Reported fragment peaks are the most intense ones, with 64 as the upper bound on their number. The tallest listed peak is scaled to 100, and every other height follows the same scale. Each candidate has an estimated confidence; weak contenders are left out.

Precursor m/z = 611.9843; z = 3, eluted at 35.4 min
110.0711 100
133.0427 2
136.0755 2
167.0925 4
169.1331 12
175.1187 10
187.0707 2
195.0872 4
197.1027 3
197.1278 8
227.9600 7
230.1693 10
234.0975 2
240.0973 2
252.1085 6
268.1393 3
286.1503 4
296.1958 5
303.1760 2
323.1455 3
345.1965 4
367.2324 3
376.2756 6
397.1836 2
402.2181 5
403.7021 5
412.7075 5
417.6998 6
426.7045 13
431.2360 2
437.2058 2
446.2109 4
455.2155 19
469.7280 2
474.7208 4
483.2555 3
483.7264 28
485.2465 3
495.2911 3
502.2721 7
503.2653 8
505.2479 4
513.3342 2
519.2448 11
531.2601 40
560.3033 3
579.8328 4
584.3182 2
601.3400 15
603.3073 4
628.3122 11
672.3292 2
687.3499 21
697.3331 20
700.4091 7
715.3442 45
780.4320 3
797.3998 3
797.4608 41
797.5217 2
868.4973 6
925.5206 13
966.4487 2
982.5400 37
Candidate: (tmt)-DGEPSHGGAPVVAQQR, probability 99%
Elemental formula: C74[13C]4H125N24[15N]O26
Calculated monoisotopic mass: 1832.9332 Da
Error: -1.2 ppm
Intensity explained: 90%
Backbone bonds with an ion: 15 of 15
Neutral mass: 1832.931 Da
Order not shown by the fragments: none
Peak labels:
| m/z | ion |
|---|---|
| 175.1187 | y(1) |
| 303.1760 | y(2) |
| 431.2360 | y(3) |
| 502.2721 | y(4) |
| 601.3400 | y(5) |
| 700.4091 | y(6) |
| 797.4608 | y(7) |
| 868.4973 | y(8) |
| 925.5206 | y(9) |
| 982.5400 | y(10) |
| 560.3033 | y(11)^2 |
| 345.1965 | b(1) |
| 402.2181 | b(2) |
| 531.2601 | b(3) |
| 628.3122 | b(4) |
| 715.3442 | b(5) |
| 426.7045 | b(6)^2 |
| 455.2155 | b(7)^2 |
| 966.4487 | b(8) |
| 483.7264 | b(8)^2 |
| 519.2448 | b(9)^2 |
| 286.1503 | y(2)-NH3 |
| 485.2465 | y(4)-NH3 |
| 584.3182 | y(5)-NH3 |
| 780.4320 | y(7)-NH3 |
| 483.2555 | y(10)-NH3^2 |
| 697.3331 | b(5)-H2O |
| 417.6998 | b(6)-H2O^2 |
| 446.2109 | b(7)-H2O^2 |
| 474.7208 | b(8)-H2O^2 |
| 503.2653 | a(3) |
| 687.3499 | a(5) |
| 167.0925 | internal HG-CO |
| 169.1331 | internal PV-CO |
| 187.0707 | internal GE |
| 195.0872 | internal HG |
| 197.1278 | internal PV |
| 252.1085 | internal HGG |
| 296.1958 | internal PVV |
| 323.1455 | internal HGGA |
| 367.2324 | internal APVV |
| 495.2911 | internal PVVAQ |
| 110.0711 | immonium H |
| 230.1693 | cleaved tag |

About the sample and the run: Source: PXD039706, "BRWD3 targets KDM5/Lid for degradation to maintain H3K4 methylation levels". The sample material stems from Drosophila melanogaster. Experimental condition: material: embryos; time: 18-24 h after egg laying; extract: anti-HA immunoprecipitation; mixed conditions: BRWD3-HA IP and Oregon-R control IP, 3 replicates each. Proteolysis: trypsin. Fragmentation was carried out by HCD, with Orbitrap Fusion as the instrument.